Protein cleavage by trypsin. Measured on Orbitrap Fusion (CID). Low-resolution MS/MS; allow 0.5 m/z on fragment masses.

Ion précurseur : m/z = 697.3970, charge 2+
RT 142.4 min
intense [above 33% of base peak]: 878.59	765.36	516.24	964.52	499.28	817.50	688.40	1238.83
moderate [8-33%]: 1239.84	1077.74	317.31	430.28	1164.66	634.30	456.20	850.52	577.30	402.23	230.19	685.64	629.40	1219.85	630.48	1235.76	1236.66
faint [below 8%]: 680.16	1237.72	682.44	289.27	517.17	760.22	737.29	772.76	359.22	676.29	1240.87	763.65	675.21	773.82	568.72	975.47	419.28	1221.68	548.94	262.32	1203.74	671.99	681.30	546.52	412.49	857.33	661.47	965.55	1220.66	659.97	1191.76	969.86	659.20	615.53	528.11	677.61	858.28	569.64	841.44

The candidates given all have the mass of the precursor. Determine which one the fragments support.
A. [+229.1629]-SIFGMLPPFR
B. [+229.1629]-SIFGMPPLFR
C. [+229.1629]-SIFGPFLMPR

A ([+229.1629]-SIFGMLPPFR). Ion matches (b and y): 15 for A, 11 for B and 11 for C.

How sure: 99%
Fragment assignments: y_3 +PFR (419.28), y_4 +P (516.24), y_5 +L (629.40), y_7 +GM (817.50), y_8 +F (964.52), y_9 +I (1077.74), b_1 +[+229.1629]-S (317.31), b_2 +I (430.28), b_3 +F (577.30), b_4 +G (634.30), b_5 +M (765.36), b_6 +L (878.59), b_7 +P (975.47), b_9 +PF (1219.85), y_4-NH3 (499.28), b_2-H2O (412.49), a_1 (289.27), a_6 (850.52), a_9 (1191.76), a_2 or y_3-NH3 (402.23), precursor-H2O 2+ (688.40), y_4 13C (517.17), y_8 13C (965.55), b_9 13C (1220.66)